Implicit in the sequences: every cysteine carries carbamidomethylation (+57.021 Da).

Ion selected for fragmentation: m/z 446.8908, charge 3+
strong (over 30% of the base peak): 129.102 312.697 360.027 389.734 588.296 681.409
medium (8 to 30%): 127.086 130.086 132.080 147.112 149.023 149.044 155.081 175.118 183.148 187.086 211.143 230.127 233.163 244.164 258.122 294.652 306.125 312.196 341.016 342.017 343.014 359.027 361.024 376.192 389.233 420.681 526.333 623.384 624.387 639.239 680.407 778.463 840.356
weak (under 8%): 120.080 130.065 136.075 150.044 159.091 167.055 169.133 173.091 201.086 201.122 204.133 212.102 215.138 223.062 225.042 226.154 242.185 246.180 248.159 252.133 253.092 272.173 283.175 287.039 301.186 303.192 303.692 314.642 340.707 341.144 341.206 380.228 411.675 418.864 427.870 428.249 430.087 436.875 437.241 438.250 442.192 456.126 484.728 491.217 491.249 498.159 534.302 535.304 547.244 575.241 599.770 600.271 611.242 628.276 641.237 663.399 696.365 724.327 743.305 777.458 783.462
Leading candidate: AWLKPDHDGGSR
Reliability: highly likely, 90%
Other contenders: none in contention
Modifications: none
Formula: C58H87N19O18
Precursor error: +2.2 ppm
Bonds covered: 8 of 11
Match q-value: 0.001
Protein: Titin (Ttn, A2ASS6)
Residues: 30354-30365
Species: Mus musculus
Fragment ions: 159.09: immonium W | 175.12: y1 | 230.13: a2 | 258.12: b2 | 306.13: y6-NH3++ | 314.64: y6++ | 376.19: y4 | 411.68: y8-H2O++ | 420.68: y8++ | 484.73: y9++ | 491.22: y5 | 628.28: y6 | 743.31: y7 | 840.36: y8

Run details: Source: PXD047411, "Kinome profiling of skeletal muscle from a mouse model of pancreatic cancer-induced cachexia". Sample from Mus musculus. The sample: strain: C57BL/6J; material: quadriceps muscle; extract: multiplexed kinase inhibitor bead enrichment. Protease used: trypsin. Setup: Q Exactive HF, HCD.